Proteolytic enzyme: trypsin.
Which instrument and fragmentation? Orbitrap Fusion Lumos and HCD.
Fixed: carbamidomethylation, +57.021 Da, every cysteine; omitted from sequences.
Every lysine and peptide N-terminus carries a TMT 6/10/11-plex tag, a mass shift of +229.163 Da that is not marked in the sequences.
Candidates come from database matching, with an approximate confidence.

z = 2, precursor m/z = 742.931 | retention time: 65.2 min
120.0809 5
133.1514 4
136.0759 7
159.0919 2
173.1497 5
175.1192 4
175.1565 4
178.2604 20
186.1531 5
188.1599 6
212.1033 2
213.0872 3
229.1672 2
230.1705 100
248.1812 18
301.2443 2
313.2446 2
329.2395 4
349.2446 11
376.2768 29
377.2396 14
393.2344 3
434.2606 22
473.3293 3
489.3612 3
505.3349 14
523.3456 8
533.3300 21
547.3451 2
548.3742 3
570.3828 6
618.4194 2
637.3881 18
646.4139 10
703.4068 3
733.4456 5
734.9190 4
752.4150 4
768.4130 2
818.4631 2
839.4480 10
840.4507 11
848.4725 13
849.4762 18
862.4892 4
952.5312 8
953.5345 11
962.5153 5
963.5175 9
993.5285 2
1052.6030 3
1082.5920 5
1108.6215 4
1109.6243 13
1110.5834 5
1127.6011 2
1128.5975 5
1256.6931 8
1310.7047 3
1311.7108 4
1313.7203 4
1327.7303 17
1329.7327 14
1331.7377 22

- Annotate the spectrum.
  376.2768: y1 +K
523.3456: y2 +F
637.3881: y3 +N
752.4150: y4 +D
839.4480: y5 +S
952.5312: y6 +L
1108.6215: y8 +GV
377.2396: b1 +F
434.2606: b2 +G
533.3300: b3 +V
646.4139: b4 +L
733.4456: b5 +S
848.4725: b6 +D
962.5153: b7 +N
349.2446: a1
505.3349: a3
618.4194: a4
120.0809: immonium F
230.1705: tag ion

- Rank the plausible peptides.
  FGVLSDNFK - firm, 99%

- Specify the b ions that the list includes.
  b1, b2, b3, b4, b5, b6 and b7.